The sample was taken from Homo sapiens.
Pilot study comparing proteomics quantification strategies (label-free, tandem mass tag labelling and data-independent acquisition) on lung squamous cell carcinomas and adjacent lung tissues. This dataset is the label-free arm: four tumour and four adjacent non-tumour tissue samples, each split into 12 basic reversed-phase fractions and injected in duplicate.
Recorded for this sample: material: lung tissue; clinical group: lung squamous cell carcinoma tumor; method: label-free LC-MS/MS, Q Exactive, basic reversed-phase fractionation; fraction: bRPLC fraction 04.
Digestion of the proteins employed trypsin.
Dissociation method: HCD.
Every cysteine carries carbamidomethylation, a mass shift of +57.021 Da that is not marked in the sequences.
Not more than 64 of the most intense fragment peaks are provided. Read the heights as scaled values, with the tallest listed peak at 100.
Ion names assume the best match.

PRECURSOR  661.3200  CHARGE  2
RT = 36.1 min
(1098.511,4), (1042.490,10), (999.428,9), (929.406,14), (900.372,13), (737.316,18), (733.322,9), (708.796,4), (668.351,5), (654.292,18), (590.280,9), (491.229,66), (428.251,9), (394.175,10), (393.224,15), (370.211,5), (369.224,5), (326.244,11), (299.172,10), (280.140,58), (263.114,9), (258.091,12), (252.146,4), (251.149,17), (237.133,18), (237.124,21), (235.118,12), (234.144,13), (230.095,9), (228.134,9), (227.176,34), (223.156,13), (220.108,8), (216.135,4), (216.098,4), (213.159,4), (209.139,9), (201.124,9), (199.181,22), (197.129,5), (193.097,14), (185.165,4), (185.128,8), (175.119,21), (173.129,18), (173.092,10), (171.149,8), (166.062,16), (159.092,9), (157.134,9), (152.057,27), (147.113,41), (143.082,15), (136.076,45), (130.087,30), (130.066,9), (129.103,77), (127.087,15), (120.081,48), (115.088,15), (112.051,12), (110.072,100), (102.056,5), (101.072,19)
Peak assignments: immonium Q 101.07 | immonium H 110.07 | a1 115.09 | immonium F 120.08 | y1-H2O 129.10 | y1-NH3 130.09 | immonium Y 136.08 | b1 143.08 | y1 147.11 | y2-H2O 216.14 | int HL-CO 223.16 | int PC-CO 230.10 | y2 234.14 | int HL 251.15 | a2 252.15 | int PC 258.09 | b2 280.14 | b3 393.22 | y3 394.18 | y4 491.23 | y9 2+ 590.28 | y5 654.29 | b5 668.35 | y7 929.41 | y8 1042.49
Candidate sequences:
1. (+43.01)-VHLFQYPCSK (very high)
Calculated mass: 1320.6285 Da; Cleavages seen: 8 of 9; Protein match: Echinoderm microtubule-associated protein-like 4 (EML4, Q9HC35); Position in protein: 813-822; Taxon: Homo sapiens; Neutral mass: 1320.625 Da; Order not fixed by the main ion series: F4-Q5